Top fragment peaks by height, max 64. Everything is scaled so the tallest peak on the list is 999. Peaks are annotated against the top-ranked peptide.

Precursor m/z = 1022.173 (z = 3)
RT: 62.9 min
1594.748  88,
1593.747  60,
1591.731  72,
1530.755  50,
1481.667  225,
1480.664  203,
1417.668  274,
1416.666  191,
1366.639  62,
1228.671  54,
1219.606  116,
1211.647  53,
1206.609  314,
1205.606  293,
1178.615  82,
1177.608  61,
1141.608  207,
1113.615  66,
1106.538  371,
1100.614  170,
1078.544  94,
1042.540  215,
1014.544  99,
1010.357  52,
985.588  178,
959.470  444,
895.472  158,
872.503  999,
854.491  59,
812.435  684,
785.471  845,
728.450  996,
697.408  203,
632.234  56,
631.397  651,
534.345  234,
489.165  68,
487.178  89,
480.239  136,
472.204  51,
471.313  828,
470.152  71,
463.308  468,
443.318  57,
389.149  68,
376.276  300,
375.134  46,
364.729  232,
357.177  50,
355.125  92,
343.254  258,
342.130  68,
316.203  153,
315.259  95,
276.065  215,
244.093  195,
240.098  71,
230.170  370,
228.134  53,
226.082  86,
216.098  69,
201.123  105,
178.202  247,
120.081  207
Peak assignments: 120.081 = immonium F, 201.123 = int. IS, 216.098 = int. NE-28, 226.082 = int. NE-18, 228.134 = int. IN, 230.170 = cleaved tag, 244.093 = int. NE, 276.065 = int. C[Carbamidomethyl]D, 315.259 = a_1, 316.203 = y_4^2, 342.130 = int. PED, 343.254 = b_1, 357.177 = int. INE, 364.729 = y_5^2, 375.134 = int. VC[Carbamidomethyl]D, 376.276 = y_1, 389.149 = int. C[Carbamidomethyl]DI, 443.318 = a_2, 463.308 = y_2, 471.313 = b_2, 472.204 = int. DINE, 487.178 = int. NEQD, 489.165 = int. PEDM[Oxidation], 534.345 = y_3, 631.397 = y_4, 697.408 = b_4, 728.450 = y_5, 785.471 = y_6, 812.435 = b_5, 854.491 = y_7-18, 872.503 = y_7, 895.472 = b_6-64, 959.470 = b_6, 985.588 = y_8, 1042.540 = b_7-64, 1078.544 = a_7, 1100.614 = y_9, 1106.538 = b_7, 1141.608 = b_8-64, 1177.608 = a_8, 1178.615 = a_8 iso1, 1205.606 = b_8, 1206.609 = b_8 iso1, 1211.647 = y_10-17, 1228.671 = y_10, 1416.666 = b_10-64, 1417.668 = b_10-64 iso1, 1480.664 = b_10, 1481.667 = b_10 iso1, 1593.747 = b_11, 1594.748 = b_11 iso1
Match: [TMT6plex]-IQPEDM[Oxidation]FVC[Carbamidomethyl]DINEQDISGPPASK[TMT6plex]
How sure: very high
Chemical formula: C126[13C]8H212N30[15N]2O45S2; Theoretical neutral mass: 3063.4935 Da; Cleavages seen: 19 of 22; Organism: Mus musculus; Precursor neutral mass: 3063.497 Da; Order not shown by the fragments: P3-E4, C9-D10, N12-E13

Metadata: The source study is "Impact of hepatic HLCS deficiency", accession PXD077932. Species sampled: Mus musculus. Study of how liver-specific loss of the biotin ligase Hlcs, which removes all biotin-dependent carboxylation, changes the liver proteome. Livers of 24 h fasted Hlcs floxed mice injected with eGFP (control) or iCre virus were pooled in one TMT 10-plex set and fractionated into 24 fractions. Experimental condition: run type: fraction series; material: liver; genotype: Hlcs floxed; time: 24 h fasted; tmt mix: eGFP-injected control and iCre-injected Hlcs liver knockout; fraction: 17. Protein cleavage by trypsin. Run on Orbitrap Fusion Lumos, fragmented with HCD.